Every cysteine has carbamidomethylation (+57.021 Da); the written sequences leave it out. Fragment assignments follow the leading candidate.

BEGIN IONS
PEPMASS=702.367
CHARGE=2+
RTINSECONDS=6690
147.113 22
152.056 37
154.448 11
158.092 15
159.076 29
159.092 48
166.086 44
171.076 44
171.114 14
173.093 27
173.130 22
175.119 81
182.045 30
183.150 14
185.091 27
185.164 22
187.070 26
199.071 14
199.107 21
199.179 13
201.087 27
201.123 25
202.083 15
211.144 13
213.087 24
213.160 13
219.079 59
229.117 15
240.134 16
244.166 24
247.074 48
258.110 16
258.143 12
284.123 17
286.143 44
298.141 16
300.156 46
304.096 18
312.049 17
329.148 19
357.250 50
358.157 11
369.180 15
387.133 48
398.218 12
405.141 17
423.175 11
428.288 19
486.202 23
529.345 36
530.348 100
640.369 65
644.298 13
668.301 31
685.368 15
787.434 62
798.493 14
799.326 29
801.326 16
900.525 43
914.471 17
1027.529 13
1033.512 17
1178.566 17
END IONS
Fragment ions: 147.113: y1 +K, 357.250: y3 +PL, 428.288: y4 +A, 640.369: y6 +PD, 787.434: y7 +F, 900.525: y8 +I, 247.074: b2 +DM, 304.096: b3 +G, 405.141: b4 +T, 387.133: b4-H2O, 486.202: b5-H2O, 219.079: a2, 240.134: internal GTV-H2O, 258.143: internal GTV, 284.123: internal PDA
Call: DMGTVIFPDAPLK
ID confidence: very high, 99%
Theoretical neutral mass: 1402.7166 Da
Share of listed intensity explained: 30%
Bond coverage: 9 of 12
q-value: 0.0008
Species: Cupriavidus metallidurans
Precursor neutral mass: 1402.719 Da
Residues whose order the peaks leave open: D1-M2, P8-D9, P11-L12

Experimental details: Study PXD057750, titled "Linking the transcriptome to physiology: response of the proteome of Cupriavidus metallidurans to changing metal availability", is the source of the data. Origin (species): Cupriavidus metallidurans CH34. Sample details: medium: Tris-buffered mineral salt medium with sodium gluconate. The protease used was trypsin. The instrument in this experiment was Orbitrap Exploris 480; ions were fragmented by HCD.